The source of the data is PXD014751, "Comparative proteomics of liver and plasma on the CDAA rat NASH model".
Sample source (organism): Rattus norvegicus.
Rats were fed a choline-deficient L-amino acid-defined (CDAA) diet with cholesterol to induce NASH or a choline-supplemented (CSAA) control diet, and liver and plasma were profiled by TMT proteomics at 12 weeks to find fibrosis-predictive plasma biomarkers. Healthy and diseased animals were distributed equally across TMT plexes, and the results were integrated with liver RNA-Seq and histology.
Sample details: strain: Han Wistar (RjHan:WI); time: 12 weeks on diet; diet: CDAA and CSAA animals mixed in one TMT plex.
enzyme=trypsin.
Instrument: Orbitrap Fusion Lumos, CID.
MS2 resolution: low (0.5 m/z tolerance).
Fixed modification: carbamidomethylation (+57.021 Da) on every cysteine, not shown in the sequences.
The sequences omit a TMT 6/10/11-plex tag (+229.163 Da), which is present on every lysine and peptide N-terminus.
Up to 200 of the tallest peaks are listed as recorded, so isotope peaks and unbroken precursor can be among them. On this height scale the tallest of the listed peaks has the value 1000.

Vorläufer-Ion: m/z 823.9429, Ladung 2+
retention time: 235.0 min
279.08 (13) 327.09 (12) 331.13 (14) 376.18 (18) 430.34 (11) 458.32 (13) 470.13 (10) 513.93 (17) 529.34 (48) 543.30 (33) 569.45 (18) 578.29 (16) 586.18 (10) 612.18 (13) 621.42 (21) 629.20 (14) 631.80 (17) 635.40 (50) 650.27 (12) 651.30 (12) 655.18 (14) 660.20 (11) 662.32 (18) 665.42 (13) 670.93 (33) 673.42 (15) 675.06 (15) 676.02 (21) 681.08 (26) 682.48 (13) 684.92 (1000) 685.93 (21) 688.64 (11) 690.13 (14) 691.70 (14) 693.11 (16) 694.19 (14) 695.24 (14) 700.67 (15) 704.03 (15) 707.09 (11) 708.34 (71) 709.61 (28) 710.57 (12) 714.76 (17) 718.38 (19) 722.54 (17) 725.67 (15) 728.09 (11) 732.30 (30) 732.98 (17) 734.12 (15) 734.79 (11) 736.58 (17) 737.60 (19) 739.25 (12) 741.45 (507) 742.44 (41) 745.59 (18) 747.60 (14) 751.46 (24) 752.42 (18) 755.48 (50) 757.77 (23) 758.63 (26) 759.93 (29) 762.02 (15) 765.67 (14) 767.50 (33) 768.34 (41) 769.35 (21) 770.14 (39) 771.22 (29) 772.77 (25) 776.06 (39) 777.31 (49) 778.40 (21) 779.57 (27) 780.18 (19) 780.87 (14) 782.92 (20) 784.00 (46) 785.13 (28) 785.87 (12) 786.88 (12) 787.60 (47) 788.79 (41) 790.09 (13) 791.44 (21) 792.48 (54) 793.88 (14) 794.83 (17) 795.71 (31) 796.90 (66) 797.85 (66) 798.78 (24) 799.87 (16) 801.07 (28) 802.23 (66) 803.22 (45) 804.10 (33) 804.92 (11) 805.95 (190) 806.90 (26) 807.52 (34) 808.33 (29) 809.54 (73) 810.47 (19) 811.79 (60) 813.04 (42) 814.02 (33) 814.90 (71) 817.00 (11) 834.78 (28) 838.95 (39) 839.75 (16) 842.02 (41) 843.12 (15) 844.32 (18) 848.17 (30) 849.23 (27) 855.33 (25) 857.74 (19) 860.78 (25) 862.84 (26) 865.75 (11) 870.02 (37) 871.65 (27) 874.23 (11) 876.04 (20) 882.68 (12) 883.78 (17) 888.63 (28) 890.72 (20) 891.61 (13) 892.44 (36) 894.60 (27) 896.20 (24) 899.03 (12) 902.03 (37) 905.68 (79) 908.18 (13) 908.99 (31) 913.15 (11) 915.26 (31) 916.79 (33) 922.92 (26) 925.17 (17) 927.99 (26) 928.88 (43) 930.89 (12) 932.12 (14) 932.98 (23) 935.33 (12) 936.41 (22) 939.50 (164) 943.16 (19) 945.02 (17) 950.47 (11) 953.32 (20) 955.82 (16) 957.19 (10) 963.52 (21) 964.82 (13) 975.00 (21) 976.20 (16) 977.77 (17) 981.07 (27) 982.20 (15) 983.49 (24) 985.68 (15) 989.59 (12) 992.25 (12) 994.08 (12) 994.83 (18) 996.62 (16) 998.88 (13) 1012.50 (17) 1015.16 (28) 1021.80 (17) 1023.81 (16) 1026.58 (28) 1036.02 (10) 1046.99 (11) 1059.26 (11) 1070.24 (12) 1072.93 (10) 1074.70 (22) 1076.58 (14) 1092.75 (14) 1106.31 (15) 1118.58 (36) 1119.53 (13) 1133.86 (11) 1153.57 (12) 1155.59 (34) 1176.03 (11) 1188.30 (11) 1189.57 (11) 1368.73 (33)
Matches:
1. VEAPEALSENVLF - 0.80
Observed mass: 1645.871 Da
Peak identities:
939.50,b7
708.34,y6
755.48,b5
529.34,b3
1118.58,y10
892.44,y8
1155.59,b9
1368.73,b11
1026.58,b8
621.42,y5
1119.53,y10 isotope